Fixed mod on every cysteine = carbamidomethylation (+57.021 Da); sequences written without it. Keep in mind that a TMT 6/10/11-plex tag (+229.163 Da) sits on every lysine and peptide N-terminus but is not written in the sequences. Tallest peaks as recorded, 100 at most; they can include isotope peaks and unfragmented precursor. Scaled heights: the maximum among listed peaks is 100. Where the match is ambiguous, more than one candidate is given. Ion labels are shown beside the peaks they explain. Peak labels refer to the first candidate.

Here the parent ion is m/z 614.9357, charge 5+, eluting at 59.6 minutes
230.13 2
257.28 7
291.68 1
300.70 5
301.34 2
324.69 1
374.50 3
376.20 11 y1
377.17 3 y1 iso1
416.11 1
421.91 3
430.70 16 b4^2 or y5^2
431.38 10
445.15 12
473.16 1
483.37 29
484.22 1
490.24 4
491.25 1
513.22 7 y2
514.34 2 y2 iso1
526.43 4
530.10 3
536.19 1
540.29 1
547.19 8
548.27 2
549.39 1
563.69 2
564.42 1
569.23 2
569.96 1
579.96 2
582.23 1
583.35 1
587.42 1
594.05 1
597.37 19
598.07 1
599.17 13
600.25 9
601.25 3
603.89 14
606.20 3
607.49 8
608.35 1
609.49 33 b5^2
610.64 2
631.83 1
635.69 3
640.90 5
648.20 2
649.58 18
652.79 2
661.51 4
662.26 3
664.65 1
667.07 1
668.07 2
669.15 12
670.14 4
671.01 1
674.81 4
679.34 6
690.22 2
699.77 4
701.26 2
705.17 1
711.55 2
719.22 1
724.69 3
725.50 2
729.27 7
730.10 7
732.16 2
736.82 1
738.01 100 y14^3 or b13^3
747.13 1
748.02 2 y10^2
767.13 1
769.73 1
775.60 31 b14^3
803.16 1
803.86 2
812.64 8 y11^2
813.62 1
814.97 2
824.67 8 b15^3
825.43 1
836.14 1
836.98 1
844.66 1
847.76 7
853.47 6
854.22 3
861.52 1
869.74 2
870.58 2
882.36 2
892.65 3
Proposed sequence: GESKKDDEENYLDLFSHK (0.99)
PTMs: only the fixed ones; Precursor error: -0.3 ppm; Explained intensity: 40%; Cleavages seen: 7 of 17; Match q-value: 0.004; Organism: Mus musculus; Order not shown by the fragments: G1-K5, E9-L14

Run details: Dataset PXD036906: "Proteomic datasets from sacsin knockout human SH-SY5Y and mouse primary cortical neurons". Material from Mus musculus was analysed. The sample was digested using trypsin. Fragmentation by CID. Fragment masses are of low resolution, good to about 0.5 m/z.